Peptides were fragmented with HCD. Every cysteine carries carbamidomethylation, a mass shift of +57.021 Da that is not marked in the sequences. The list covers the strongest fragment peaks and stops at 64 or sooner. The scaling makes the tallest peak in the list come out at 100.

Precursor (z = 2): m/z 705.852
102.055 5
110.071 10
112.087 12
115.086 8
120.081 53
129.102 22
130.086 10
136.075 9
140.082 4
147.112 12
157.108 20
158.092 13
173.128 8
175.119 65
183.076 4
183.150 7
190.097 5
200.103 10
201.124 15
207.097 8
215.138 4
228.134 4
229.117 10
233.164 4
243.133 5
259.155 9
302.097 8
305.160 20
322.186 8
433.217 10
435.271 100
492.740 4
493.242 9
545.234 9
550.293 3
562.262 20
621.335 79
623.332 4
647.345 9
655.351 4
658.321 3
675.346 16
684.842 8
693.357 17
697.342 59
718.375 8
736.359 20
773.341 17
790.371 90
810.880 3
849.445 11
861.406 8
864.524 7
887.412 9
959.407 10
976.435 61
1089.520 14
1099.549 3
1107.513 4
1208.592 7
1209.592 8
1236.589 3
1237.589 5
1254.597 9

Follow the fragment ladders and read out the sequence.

For the precursor at m/z 705.852 in charge state 2+, the neutral mass is 1409.689 Da.

y ladder, starting at 19.018 for water plus a proton, read from the C-terminus:
y1 175.119: +156.101 = R
y2 322.186: +147.067 = F
y3 435.271: +113.085 = L/I
y4 550.293: +115.022 = D
y5 621.335: +71.042 = A
y6 736.359: +115.024 = a gap consistent with D
y7 849.445: +113.086 = L/I
y? 1254.597: +405.152 = a stretch that the mass alone does not identify
From the final y ion to the full peptide (MH+): 156.10 = R

b-ion ladder, read starting at the N-terminus, from a single proton (1.007):
b? 433.217: +432.210 = a stretch that the mass alone does not identify
b? 562.262: +129.045 = E
b? 675.346: +113.084 = L/I
b? 790.371: +115.025 = a gap consistent with D
b? 861.406: +71.035 = A
b? 976.435: +115.029 = D
b? 1089.520: +113.085 = L/I
b? 1236.589: +147.069 = F
Gap from the last b ion to MH+ - H2O: 156.10 = R

Across the two ladders, b 433.217 to the complement of y 1254.597: 276.11 = possibly E + F (order not shown)

These steps get as far as R[gap 276.11]EL[gap 115.025]ADLFR, leaving the gaps open. L = Leu or Ile.

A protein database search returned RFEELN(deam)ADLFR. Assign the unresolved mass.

276.11: FE, 276.111 by calculation
115.025: N(deam), 115.027 by calculation
Peptide mass: 1409.694 Da (calculated).

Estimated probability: 0.99
What each peak is:
102.055,imm E
112.087,imm R-NH3
120.081,imm F
157.108,y1-H2O
158.092,y1-NH3
175.119,y1
201.124,internal-LN(deam)-CO
215.138,internal-EL-CO
229.117,internal-LN(deam)
243.133,internal-EL
302.097,internal-N(deam)AD
305.160,y2-NH3
322.186,y2
433.217,b3
435.271,y3
545.234,b4-NH3
550.293,y4
562.262,b4
621.335,y5
647.345,a5
658.321,b5-NH3
675.346,b5
697.342,precursor-NH3²⁺
736.359,y6
773.341,b6-NH3
790.371,b6
849.445,y7
861.406,b7
959.407,b8-NH3
976.435,b8
1089.520,b9
1208.592,a10
1209.592,a10 M+1
1236.589,b10
1237.589,b10 M+1
1254.597,y10